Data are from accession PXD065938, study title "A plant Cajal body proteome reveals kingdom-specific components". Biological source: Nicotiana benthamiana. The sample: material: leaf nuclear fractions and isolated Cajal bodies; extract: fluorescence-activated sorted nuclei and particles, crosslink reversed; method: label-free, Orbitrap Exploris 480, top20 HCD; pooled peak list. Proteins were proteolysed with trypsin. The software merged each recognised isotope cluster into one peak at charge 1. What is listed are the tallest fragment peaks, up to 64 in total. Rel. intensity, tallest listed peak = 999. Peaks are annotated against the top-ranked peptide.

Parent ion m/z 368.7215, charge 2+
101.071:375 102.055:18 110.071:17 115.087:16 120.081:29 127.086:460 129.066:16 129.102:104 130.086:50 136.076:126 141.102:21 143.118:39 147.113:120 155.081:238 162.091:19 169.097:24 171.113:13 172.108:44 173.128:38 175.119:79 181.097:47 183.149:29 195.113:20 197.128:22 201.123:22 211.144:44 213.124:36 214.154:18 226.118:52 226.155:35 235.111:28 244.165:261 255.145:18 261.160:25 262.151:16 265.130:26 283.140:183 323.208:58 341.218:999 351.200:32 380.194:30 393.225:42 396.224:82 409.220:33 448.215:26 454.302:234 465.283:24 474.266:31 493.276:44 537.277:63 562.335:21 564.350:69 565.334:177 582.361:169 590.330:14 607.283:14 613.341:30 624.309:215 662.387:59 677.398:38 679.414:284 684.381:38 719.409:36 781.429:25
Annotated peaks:
ion	m/z
y3	341.22
a2	127.09
immonium Q	101.07
y6	679.41
y2	244.17
b2	155.08
y4	454.30
b3	283.14
y5-NH3	565.33
y5	582.36
y1	147.11
y1-H2O	129.10
b4	396.22
y6-NH3	662.39
y3-H2O	323.21
internal PQ	226.12
y1-NH3	130.09
b5	493.28
internal LP	211.14
y2-H2O	226.16
internal LP-CO	183.15
b3-H2O	265.13
a5	465.28
a6	562.34
internal PP	195.11
a3	255.15
b6	590.33
Match: GPQLPPK (prob. 0.95)
PTMs: none | Chemical formula: C34H57N9O9 | Theoretical neutral mass: 735.4279 Da | Precursor mass error: +0.7 ppm | Explained intensity: 74% | Bond coverage: 6 of 6 | Observed mass: 735.428 Da